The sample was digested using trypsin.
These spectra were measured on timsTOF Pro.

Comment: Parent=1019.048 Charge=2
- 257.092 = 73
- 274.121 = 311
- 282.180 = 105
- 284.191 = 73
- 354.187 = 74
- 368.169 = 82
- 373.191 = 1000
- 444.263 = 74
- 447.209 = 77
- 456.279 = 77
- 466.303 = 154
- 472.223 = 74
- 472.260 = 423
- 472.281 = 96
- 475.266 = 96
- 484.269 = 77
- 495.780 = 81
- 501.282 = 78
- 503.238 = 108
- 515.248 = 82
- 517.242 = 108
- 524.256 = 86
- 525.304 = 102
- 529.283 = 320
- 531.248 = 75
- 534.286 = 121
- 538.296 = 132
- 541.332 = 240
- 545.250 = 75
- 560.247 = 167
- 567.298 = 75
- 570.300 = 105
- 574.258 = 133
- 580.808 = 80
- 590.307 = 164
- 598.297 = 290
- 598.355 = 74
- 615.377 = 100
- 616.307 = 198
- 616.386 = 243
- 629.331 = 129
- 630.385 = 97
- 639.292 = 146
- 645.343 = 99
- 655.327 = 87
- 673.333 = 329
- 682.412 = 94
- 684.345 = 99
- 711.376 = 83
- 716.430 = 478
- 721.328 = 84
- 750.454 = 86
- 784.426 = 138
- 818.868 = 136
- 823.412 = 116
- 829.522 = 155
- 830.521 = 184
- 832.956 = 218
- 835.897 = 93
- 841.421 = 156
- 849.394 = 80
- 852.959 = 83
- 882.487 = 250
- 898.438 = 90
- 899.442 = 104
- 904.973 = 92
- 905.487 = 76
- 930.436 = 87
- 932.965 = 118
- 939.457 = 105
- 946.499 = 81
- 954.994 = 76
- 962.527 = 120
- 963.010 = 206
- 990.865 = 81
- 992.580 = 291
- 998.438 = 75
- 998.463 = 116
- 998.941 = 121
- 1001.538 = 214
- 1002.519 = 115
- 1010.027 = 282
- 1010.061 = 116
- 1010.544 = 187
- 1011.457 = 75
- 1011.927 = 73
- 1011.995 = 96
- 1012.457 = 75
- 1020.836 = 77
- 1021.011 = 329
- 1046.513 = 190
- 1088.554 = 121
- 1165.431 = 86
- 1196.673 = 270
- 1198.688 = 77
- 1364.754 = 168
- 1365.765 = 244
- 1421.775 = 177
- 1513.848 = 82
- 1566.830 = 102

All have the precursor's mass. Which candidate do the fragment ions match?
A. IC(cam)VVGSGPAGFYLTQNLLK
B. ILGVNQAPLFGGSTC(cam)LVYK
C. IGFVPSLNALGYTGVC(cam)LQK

A, IC(cam)VVGSGPAGFYLTQNLLK.

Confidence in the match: 0.98
Peaks accounted for:
- b3, 373.191
- y6, 716.430
- b4, 472.260
- b7, 673.333
- b5, 529.283
- b2, 274.121
- y8, 992.580
- b6-H2O, 598.297
- precursor-H2O++, 1010.027
- y10, 1196.673
- y17++, 882.487
- y12 13C, 1365.765
- y16++, 832.956
- b6, 616.307
- precursor-NH3++, 1010.544
- y13, 1421.775
- y12, 1364.754
- b9, 841.421
- y7, 829.522
- b9-H2O, 823.412
- y5, 615.377
- a7, 645.343
- b10, 898.438
- b7-H2O, 655.327
- a5, 501.282
- a4, 444.263
- y5-NH3, 598.355